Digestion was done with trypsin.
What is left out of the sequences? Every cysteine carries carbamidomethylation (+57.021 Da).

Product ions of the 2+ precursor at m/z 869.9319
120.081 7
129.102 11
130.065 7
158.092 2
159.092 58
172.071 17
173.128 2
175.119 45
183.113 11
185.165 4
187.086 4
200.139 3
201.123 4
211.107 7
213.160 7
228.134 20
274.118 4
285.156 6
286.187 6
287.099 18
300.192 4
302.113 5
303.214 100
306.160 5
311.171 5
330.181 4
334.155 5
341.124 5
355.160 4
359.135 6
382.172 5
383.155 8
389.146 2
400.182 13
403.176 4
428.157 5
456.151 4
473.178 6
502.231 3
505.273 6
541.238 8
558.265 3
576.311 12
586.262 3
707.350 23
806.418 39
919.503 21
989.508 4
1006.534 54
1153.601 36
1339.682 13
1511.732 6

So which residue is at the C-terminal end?
Arginine, symbol R.

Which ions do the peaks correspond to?
y1 +R 175.119
y2 +K 303.214
y4 +SD 505.273
y5 +A 576.311
y6 +M 707.350
y7 +V 806.418
y8 +I 919.503
y9 +S 1006.534
y10 +F 1153.601
y11 +W 1339.682
y13 +GD 1511.732
b2 +LN 228.134
b3 +G 285.156
b4 +D 400.182
b5 +W 586.262
y1-NH3 158.092
y2-NH3 286.187
y9-NH3 989.508
b2-NH3 211.107
b4-H2O 382.172
b4-NH3 383.155
a2 200.139
a5 558.265
NG internal 172.071
SI-CO internal 173.128
SI-H2O internal 183.113
IV-CO internal 185.165
SI internal 201.123
IV internal 213.160
DW-CO internal 274.118
NGD internal 287.099
SIV internal 300.192
DW internal 302.113
WF-CO internal 306.160
WF internal 334.155
GDW internal 359.135
NGDW internal 473.178
immonium F 120.081
immonium W 159.092

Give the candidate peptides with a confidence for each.
LNGDWFSIVMASDKR, near certain, 99%